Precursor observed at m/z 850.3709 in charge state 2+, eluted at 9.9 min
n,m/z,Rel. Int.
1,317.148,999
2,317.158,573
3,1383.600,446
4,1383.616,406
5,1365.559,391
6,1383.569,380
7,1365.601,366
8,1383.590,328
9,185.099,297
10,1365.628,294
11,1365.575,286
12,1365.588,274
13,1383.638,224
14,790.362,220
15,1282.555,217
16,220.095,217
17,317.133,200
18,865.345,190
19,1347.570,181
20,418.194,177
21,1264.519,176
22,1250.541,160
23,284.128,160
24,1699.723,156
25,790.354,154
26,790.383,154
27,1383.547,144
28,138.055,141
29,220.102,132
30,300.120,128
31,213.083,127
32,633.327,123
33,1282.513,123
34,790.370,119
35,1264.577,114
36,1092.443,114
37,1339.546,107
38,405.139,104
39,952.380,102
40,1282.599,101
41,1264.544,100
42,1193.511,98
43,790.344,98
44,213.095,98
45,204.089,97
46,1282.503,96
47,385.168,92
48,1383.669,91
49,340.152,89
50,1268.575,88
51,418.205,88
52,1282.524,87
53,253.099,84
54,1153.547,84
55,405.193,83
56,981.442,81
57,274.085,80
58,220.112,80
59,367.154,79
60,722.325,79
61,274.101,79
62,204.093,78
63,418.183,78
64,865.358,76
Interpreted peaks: 220.095 -> y(2) +SN, 317.148 -> y(3) +P, 418.194 -> y(4) +T, 213.083 -> b(2) +DP, 284.128 -> b(3) +A, 385.168 -> b(4) +T, 865.358 -> b(8), 952.380 -> b(9) +S, 1282.555 -> b(13), 1383.600 -> b(14) +T, 300.120 -> y(3)-NH3, 367.154 -> b(4)-H2O, 1092.443 -> b(11)-H2O, 1193.511 -> b(12)-H2O, 1264.544 -> b(13)-H2O, 1365.588 -> b(14)-H2O, 185.099 -> a(2), 1699.723 -> prec
Potential peptides:
  DPATLDDHSGTTATPSN - 99%
Modified residues: none; Elemental formula: C68H106N20O31; Calculated mass: 1698.7333 Da; Precursor mass error: -3.6 ppm; Share of listed intensity explained: 34%; Bonds covered: 8 of 16; Organism: Homo sapiens; Precursor neutral mass: 1698.727 Da; Order not shown by the fragments: D1-P2, L5-H8, G10-A13, S16-N17

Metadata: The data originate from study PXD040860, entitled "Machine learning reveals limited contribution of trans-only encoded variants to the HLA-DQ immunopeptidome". Sample: Homo sapiens. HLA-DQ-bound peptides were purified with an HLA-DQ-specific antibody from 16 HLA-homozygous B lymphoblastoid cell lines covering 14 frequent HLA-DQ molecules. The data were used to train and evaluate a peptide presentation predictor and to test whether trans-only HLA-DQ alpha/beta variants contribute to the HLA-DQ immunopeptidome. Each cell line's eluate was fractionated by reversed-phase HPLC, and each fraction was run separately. Experimental condition: run type: fraction series; strain: IHW09090; material: HLA-homozygous B lymphoblastoid cells; medium: RPMI with 15% fetal bovine serum and sodium pyruvate; extract: HLA-DQ-bound peptides (SPVL3 antibody affinity eluate); fraction: RP-HPLC fraction 15. Peptides analyzed as is, no protease digest. Note that the instrument was TripleTOF 5600.